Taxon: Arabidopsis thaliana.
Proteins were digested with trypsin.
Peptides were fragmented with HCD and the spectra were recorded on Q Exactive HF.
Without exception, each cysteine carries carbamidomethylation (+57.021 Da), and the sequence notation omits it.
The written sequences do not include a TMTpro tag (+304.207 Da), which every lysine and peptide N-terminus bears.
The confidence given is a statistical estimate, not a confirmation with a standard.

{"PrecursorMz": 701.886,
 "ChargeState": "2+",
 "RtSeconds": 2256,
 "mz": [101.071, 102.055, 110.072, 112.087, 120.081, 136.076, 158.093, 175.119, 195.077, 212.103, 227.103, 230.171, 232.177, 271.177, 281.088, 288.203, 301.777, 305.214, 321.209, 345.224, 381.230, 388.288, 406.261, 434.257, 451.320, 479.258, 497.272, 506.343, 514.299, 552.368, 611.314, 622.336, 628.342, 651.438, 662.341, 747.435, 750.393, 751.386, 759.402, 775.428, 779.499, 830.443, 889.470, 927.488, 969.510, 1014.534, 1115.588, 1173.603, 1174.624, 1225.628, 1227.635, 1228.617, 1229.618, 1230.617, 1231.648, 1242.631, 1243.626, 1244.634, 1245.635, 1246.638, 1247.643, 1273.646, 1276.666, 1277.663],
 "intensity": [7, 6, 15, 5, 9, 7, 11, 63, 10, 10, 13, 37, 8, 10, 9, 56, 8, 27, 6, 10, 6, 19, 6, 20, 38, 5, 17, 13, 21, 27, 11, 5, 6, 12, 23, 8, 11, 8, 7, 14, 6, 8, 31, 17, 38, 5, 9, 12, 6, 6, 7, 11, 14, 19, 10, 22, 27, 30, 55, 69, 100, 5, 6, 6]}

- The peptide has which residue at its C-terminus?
  Residue: arginine (R).

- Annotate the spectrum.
  175.12 -> y1 +R | 288.20 -> y2 +I | 514.30 -> y4 +PE | 628.34 -> y5 +N | 969.51 -> y10 | 434.26 -> b1 +E | 662.34 -> b5 | 775.43 -> b6 +I | 889.47 -> b7 +N | 158.09 -> y1-NH3 | 271.18 -> y2-NH3 | 497.27 -> y4-NH3 | 611.31 -> y5-NH3 | 406.26 -> a1 | 747.44 -> a6 | 102.06 -> imm. E | 112.09 -> imm. R-NH3 | 305.21 -> tag ion

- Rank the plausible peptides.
  1. EGGGGINPEIR, 99%

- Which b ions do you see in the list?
  b1, b5, b6 and b7.

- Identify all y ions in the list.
  y1, y2, y4, y5 and y10.

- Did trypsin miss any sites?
  Count: 0.

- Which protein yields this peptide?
  CDGSH iron-sulfur domain-containing protein NEET (NEET, Q9FLI7), residues 41 to 51.